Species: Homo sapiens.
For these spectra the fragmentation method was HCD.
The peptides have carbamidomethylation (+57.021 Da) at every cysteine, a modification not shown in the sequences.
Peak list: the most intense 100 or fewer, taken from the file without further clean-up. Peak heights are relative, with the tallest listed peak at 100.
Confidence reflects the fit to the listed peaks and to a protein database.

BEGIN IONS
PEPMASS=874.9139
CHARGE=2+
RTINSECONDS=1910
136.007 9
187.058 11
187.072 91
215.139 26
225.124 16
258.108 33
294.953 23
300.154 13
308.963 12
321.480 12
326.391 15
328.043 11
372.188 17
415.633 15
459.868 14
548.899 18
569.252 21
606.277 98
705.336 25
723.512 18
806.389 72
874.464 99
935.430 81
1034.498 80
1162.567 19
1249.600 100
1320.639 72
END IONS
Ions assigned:
* 606.277 = y5
* 705.336 = y6
* 806.389 = y7
* 935.430 = y8
* 1034.498 = y9
* 1162.567 = y10
* 1249.600 = y11
* 1320.639 = y12
* 300.154 = b3
* 372.188 = y3-H2O
* 225.124 = b2-H2O
* 569.252 = b6-H2O
* 215.139 = a2
* 187.072 = int. GE
* 258.108 = int. GEA
Hits:
  ELGEASQVETVSEENK (99%)
Elemental formula: C71H117N19O32; Calculated monoisotopic mass: 1747.8112 Da; Share of listed intensity explained: 75%; Backbone bonds with an ion: 9 of 15; Protein: Oxysterol-binding protein-related protein 5 (OSBPL5, Q9H0X9); Taxon: Homo sapiens; Measured neutral mass: 1747.813 Da